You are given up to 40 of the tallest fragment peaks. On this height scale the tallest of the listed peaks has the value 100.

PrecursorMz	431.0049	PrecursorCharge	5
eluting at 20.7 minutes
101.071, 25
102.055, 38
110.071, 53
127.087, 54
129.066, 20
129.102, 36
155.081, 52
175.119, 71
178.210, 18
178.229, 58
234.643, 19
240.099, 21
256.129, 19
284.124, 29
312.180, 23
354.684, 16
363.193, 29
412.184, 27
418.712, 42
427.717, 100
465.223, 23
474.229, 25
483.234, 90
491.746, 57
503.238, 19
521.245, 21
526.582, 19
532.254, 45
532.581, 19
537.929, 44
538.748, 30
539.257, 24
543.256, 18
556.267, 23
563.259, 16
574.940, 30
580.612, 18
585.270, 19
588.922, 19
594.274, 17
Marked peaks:
175.119 → y1
312.180 → y2
234.643 → y3++
363.193 → y5++
427.717 → y6++
491.746 → y7++
556.267 → y8++
537.929 → y12+++
580.612 → y13+++
155.081 → b2
284.124 → b3
412.184 → b4
585.270 → b10++
354.684 → y5-NH3++
418.712 → y6-H2O++
483.234 → y7-NH3++
127.087 → a2
256.129 → a3
543.256 → internal-REQE
101.071 → Imm-Q
102.055 → Imm-E
110.071 → Imm-H
Call: GPEQQSREQEQEQERHR (confident)
Modified residues: none
Formula: C84H135N33O34
Error: +1.5 ppm
Backbone bonds with an ion: 11 of 16
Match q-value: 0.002
Taxon: Hordeum vulgare
Order not fixed by the main ion series: G1-P2, S6-Q9, Q13-E14

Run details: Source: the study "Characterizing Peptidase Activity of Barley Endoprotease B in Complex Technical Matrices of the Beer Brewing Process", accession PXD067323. Species in the dataset: Hordeum vulgare subsp. vulgare and Komagataella phaffii. The peptides were analyzed without enzymatic digestion. For these measurements the instrument was Orbitrap Fusion Lumos and fragmentation was done by HCD.